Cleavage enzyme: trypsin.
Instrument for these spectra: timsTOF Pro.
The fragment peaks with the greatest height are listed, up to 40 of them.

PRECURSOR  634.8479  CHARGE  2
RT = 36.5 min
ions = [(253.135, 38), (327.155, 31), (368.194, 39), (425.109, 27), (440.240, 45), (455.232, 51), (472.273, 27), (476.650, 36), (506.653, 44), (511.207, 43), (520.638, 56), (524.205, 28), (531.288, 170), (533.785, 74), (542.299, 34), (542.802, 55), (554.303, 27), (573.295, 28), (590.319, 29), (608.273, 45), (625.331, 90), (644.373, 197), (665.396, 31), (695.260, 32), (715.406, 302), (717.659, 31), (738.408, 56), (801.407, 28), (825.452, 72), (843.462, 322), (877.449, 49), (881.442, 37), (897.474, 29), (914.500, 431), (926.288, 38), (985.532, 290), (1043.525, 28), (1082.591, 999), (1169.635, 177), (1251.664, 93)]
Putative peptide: VSPAAQAIINER - 99%
PTMs: none | Calculated monoisotopic mass: 1267.6884 Da | Mass error: -5.7 ppm | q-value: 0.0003 | Residues the ladder does not order: I9-R12
Matched peaks:
- 368.194: int PAAQ
- 531.288: y4
- 554.303: b6
- 625.331: b7
- 644.373: y5
- 715.406: y6
- 738.408: b8
- 825.452: y7-H2O
- 843.462: y7
- 897.474: y8-NH3
- 914.500: y8
- 985.532: y9
- 1082.591: y10
- 1169.635: y11